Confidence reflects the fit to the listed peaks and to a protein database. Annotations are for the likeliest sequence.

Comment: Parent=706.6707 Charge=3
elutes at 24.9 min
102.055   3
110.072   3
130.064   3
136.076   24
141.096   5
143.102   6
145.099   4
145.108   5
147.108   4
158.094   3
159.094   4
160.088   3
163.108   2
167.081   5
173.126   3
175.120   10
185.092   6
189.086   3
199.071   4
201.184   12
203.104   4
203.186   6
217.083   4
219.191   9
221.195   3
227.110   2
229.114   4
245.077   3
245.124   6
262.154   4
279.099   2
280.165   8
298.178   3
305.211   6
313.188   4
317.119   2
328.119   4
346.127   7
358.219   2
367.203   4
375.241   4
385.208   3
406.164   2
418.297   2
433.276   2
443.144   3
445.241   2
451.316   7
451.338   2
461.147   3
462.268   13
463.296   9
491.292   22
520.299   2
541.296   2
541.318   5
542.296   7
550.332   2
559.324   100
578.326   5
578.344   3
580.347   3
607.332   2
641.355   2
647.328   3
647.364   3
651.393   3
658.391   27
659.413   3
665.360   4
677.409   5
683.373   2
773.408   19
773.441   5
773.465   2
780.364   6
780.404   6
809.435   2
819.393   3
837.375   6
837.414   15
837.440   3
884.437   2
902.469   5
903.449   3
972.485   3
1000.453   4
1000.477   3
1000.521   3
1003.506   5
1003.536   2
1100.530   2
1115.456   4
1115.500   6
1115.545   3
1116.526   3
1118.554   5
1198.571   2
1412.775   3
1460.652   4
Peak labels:
175.12	y1
262.15	y2
375.24	y3
462.27	y4
559.32	y5
280.17	y5^2
658.39	y6
773.41	y7
902.47	y8
1003.51	y9
1118.55	y10
491.29	b1
578.33	b2
665.36	b3
837.41	b5
1000.48	b6
1115.50	b7
158.09	y1-17
245.12	y2-17
445.24	y4-17
541.32	y5-18
542.30	y5-17
641.36	y6-17
884.44	y8-18
1100.53	y10-18
819.39	b5-18
463.30	a1
550.33	a2
972.49	a6
167.08	internal PS-18
185.09	internal PS
189.09	internal DT-28
199.07	internal DT-18
217.08	internal DT
245.08	internal ED
279.10	internal YD
298.18	internal PSL
328.12	internal DTE-18
346.13	internal DTE
385.21	internal PSLS
102.06	E immonium
136.08	Y immonium
159.09	W immonium
Proposed peptides:
#1 [+304.2054]-WSSN[+0.9840]GYDTEDVPSLSR	probable
Error: +2.2 ppm; Explained intensity: 65%; Cleavages seen: 14 of 15; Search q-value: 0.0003; Observed mass: 2116.990 Da; Residues whose order the peaks leave open: N4-G5

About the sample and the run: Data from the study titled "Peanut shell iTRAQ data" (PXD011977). The sample material stems from Arachis hypogaea. Conditions of this sample: run type: fraction series; material: shell; extract: high-pH reversed-phase peptide fraction; itraq channels: mixed treatment conditions. Proteins were subjected to digestion with trypsin. Acquisition was done on TripleTOF 5600.